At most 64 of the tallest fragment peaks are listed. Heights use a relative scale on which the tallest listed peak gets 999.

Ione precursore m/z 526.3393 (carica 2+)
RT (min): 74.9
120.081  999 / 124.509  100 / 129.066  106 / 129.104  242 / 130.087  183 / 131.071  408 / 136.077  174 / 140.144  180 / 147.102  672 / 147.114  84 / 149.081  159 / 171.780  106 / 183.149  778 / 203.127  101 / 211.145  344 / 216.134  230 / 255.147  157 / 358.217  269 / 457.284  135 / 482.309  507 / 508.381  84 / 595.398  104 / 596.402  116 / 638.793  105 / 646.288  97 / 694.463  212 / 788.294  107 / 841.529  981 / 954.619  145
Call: PIFVLPLPR - secure
Modifications: none | Elemental formula: C53H86N12O10 | Theoretical neutral mass: 1050.6590 Da | Intensity explained: 59% | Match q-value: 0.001 | From protein: Protein ATP11, mitochondrial (ATP11, P32453) | Position in protein: 175-183 | Taxon: Saccharomyces cerevisiae | Precursor neutral mass: 1050.664 Da | Cleavage: one end was not made by the enzyme | Residues the ladder does not order: P6-R9
Explained peaks: 120.08 -> immonium F, 183.15 -> a2, 211.15 -> b2, 255.15 -> y2-NH3, 358.22 -> b3, 457.28 -> b4, 482.31 -> y4, 595.40 -> y5, 694.46 -> y6, 841.53 -> y7, 954.62 -> y8

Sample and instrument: The sample comes from Saccharomyces cerevisiae. Recorded for this sample: material: mitochondria; genotype: wild type; method: Orbitrap Exploris 480, DDA positive mode. Peptides were generated by digestion with trypsin. Fragmented by HCD.